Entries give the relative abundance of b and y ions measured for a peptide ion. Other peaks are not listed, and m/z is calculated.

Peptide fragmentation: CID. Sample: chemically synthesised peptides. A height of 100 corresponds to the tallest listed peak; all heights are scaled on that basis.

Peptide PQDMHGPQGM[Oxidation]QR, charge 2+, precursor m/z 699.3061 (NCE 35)
(226.119,6) b2
(303.178,4) y2
(341.146,42) b3
(463.717,8) y8(2+)
(472.186,15) b4
(507.234,15) y4
(529.237,15) y9(2+)
(586.750,29) y10(2+)
(609.245,69) b5
(612.250,2) b11(2+)
(635.293,8) y5
(650.780,15) y11(2+)
(666.266,35) b6
(732.346,38) y6
(789.367,100) y7
(891.378,12) b8
(926.426,42) y8
(948.399,4) b9
(1057.467,33) y9
(1095.435,4) b10
(1172.494,15) y10
(1223.493,6) b11

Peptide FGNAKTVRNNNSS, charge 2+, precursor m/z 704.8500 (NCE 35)
(319.140,19) b3
(346.160,2) y6(2+)
(390.177,19) b4
(395.694,2) y7(2+)
(446.218,2) y8(2+)
(510.265,9) y9(2+)
(518.272,12) b5
(535.211,8) y5
(545.784,15) y10(2+)
(551.791,23) b10(2+)
(602.805,12) y11(2+)
(608.813,59) b11(2+)
(619.320,10) b6
(631.316,13) y12(2+)
(652.329,48) b12(2+)
(691.312,31) y6
(718.388,3) b7
(790.380,28) y7
(874.489,30) b8
(891.428,100) y8
(988.532,7) b9
(1019.523,28) y9
(1090.560,7) y10
(1102.575,4) b10
(1216.618,2) b11

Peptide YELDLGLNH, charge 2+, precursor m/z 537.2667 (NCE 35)
(270.120,3) y2
(293.113,61) b2
(383.204,4) y3
(391.214,3) y7(2+)
(406.197,11) b3
(440.225,36) y4
(455.735,3) y8(2+)
(521.224,15) b4
(553.309,19) y5
(634.308,12) b5
(668.336,31) y6
(691.330,3) b6
(781.420,100) y7
(804.414,2) b7
(910.463,4) y8

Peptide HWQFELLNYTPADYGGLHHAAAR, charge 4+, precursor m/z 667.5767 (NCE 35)
(246.156,3) y2
(259.149,1) y7(3+)
(278.156,6) y8(3+)
(317.193,3) y3
(324.146,4) b2
(331.678,1) y6(2+)
(364.661,3) b5(2+)
(388.230,7) y4
(421.203,14) b6(2+)
(445.241,3) y9(2+)
(445.890,75) y13(3+)
(452.204,1) b3
(477.745,34) b7(2+)
(479.573,25) y14(3+)
(525.289,21) y5
(526.773,50) y10(2+)
(534.767,15) b8(2+)
(571.941,20) y16(3+)
(584.286,26) y11(2+)
(599.273,3) b4
(609.636,29) y17(3+)
(616.298,83) b9(2+)
(619.805,12) y12(2+)
(647.331,6) y18(3+)
(662.348,16) y6
(715.349,2) b11(2+)
(718.855,100) y14(2+)
(728.315,23) b5
(739.368,3) y20(3+)
(750.867,1) b12(2+)
(775.432,4) y7
(782.054,4) y21(3+)
(784.371,6) b20(3+)
(800.387,68) y15(2+)
(808.381,11) b13(2+)
(831.729,1) b22(3+)
(832.454,11) y8
(841.399,57) b6
(844.080,11) y22(3+)
(857.408,82) y16(2+)
(889.475,12) y9
(889.912,8) b14(2+)
(913.950,9) y17(2+)
(918.423,1) b15(2+)
(954.483,24) b7
(1003.476,1) b17(2+)
(1052.538,7) y10
(1068.526,18) b8
(1167.565,3) y11
(1231.589,4) b9
(1332.637,4) b10

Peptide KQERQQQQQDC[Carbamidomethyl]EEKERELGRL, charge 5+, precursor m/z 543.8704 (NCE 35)
(257.161,1) b2
(334.201,4) y8(3+)
(335.685,3) b5(2+)
(345.224,3) y3
(352.184,1) b8(3+)
(372.230,9) y6(2+)
(377.216,6) y9(3+)
(399.714,6) b6(2+)
(420.230,1) y10(3+)
(433.213,3) b10(3+)
(436.751,12) y7(2+)
(458.309,4) y4
(463.744,13) b7(2+)
(473.573,100) y11(3+)
(486.557,3) b11(3+)
(500.799,28) y8(2+)
(511.916,3) y12(3+)
(527.773,13) b8(2+)
(529.571,3) b12(3+)
(554.602,3) y13(3+)
(565.320,19) y9(2+)
(587.351,7) y5
(591.802,25) b9(2+)
(597.288,4) y14(3+)
(615.283,24) b14(3+)
(629.841,18) y10(2+)
(649.316,34) b10(2+)
(658.297,1) b15(3+)
(670.363,6) b5
(682.660,4) y16(3+)
(709.856,30) y11(2+)
(729.331,4) b11(2+)
(767.370,30) y12(2+)
(777.380,3) y18(3+)
(793.852,9) b12(2+)
(798.422,3) b6
(831.399,13) y13(2+)
(858.374,4) b13(2+)
(895.429,6) y14(2+)
(926.480,1) b7
(959.458,3) y15(2+)

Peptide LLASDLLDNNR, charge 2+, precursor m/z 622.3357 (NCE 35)
(227.175,22) b2
(289.162,5) y2
(298.213,10) b3
(316.162,2) y5(2+)
(385.245,4) b4
(403.205,28) y3
(430.217,3) y7(2+)
(473.733,3) y8(2+)
(500.271,33) b5
(509.252,36) y9(2+)
(518.232,78) y4
(565.794,13) y10(2+)
(613.356,100) b6
(631.316,56) y5
(726.440,40) b7
(744.400,28) y6
(841.467,19) b8
(859.427,24) y7
(946.459,39) y8
(955.509,3) b9
(1017.496,80) y9
(1069.552,2) b10

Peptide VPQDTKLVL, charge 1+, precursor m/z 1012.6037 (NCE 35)
(440.214,3) b4
(472.349,1) y4
(541.262,5) b5
(573.397,2) y5
(669.357,16) b6
(688.424,2) y6
(782.441,27) b7
(816.483,1) y7
(881.509,100) b8
(913.535,3) y8

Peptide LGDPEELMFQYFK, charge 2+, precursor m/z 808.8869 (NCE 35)
(286.140,3) b3
(294.181,4) y2
(457.245,11) y3
(512.235,4) b5
(585.303,11) y4
(641.278,13) b6
(666.321,100) y10(2+)
(723.834,14) y11(2+)
(732.372,30) y5
(752.345,2) y12(2+)
(754.362,19) b7
(863.412,36) y6
(885.402,16) b8
(976.496,26) y7
(1032.471,9) b9
(1105.539,17) y8
(1160.529,9) b10
(1234.581,5) y9
(1323.593,6) b11
(1331.634,19) y10
(1446.661,2) y11
(1470.661,5) b12
(1503.682,2) y12

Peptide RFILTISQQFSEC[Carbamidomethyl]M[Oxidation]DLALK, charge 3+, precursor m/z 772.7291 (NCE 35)
(260.197,11) y2
(316.200,2) b5(2+)
(331.234,19) y3
(372.742,4) b6(2+)
(416.258,6) b7(2+)
(417.261,9) b3
(433.709,9) y7(2+)
(444.318,9) y4
(480.287,6) b8(2+)
(498.230,6) y8(2+)
(530.345,21) b4
(541.746,15) y9(2+)
(544.317,23) b9(2+)
(559.345,15) y5
(615.281,30) y10(2+)
(617.851,28) b10(2+)
(631.393,30) b5
(661.367,19) b11(2+)
(706.380,23) y6
(725.888,26) b12(2+)
(743.339,30) y12(2+)
(744.477,79) b6
(786.855,11) y13(2+)
(805.903,9) b13(2+)
(831.509,13) b7
(843.397,15) y14(2+)
(866.411,32) y7
(879.421,11) b14(2+)
(893.921,17) y15(2+)
(936.935,6) b15(2+)
(950.463,15) y16(2+)
(959.567,15) b8
(993.477,45) b16(2+)
(995.454,26) y8
(1007.005,11) y17(2+)
(1028.995,77) b17(2+)
(1080.539,2) y18(2+)
(1082.486,51) y9
(1085.537,100) b18(2+)
(1087.626,28) b9
(1229.554,23) y10
(1234.694,11) b10
(1321.726,2) b11
(1357.613,9) y11
(1450.769,2) b12

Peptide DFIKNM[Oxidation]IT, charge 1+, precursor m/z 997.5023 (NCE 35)
(376.187,6) b3
(494.228,6) y4
(504.282,7) b4
(618.325,17) b5
(622.323,25) y5
(735.407,20) y6
(765.360,23) b6
(878.444,100) b7
(882.475,21) y7